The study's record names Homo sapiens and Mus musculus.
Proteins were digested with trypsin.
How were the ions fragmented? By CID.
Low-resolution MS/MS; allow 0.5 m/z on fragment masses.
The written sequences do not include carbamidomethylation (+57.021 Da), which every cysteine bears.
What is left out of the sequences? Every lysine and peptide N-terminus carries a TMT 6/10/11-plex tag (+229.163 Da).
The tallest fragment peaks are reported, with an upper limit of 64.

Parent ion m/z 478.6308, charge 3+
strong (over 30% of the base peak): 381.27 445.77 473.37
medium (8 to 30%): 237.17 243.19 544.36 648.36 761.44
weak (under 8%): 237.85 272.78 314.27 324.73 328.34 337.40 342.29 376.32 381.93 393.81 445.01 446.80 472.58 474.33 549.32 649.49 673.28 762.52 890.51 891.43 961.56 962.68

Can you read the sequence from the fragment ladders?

With a charge of 3+, the precursor at m/z 478.6308 amounts to 1432.871 Da as a neutral molecule.

y ions, from the C-terminus, starting at water plus a proton (19.018):
y1 376.32: +357.30 = K(+229.16)
y2 473.37: +97.05 = P
y3 544.36: +70.99 = A
y4 673.28: +128.92 = E
Final y -> MH+: 760.60 = a stretch that the mass alone does not identify

b ladder (N-terminus first), start = proton (1.007):
b ion 549.32: +548.31 = a gap that could be R + Y, after taking off the terminal +229.16
b ion 648.36: +99.04 = V
b ion 761.44: +113.08 = L/I
b ion 890.51: +129.07 = E
b ion 961.56: +71.05 = A
Final b -> MH+ less water: 454.31 = a gap that could be K(+229.16) + P

These singly charged ions give only part of the sequence: {548.31}VLEAPK. L stands for leucine or isoleucine, which have the same mass.

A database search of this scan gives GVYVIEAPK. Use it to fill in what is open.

548.31 Da is (tmt)-GVY, whose residues add up to 548.316.
Peptide mass: 1432.870 Da (calculated).

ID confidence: firm
Ion assignments: y1 (376.32); y2 (473.37); y2 2+ (237.17); y3 (544.36); y3 2+ (272.78); y4 (673.28); y4 2+ (337.40); y5 2+ (393.81); b3 (549.32); b4 (648.36); b5 (761.44); b5 2+ (381.27); b6 (890.51); b6 2+ (445.77); b7 (961.56); y4-H2O 2+ (328.34); y2 M+1 (474.33); b4 M+1 (649.49); b5 M+1 (762.52); b6 M+1 (891.43); b7 M+1 (962.68)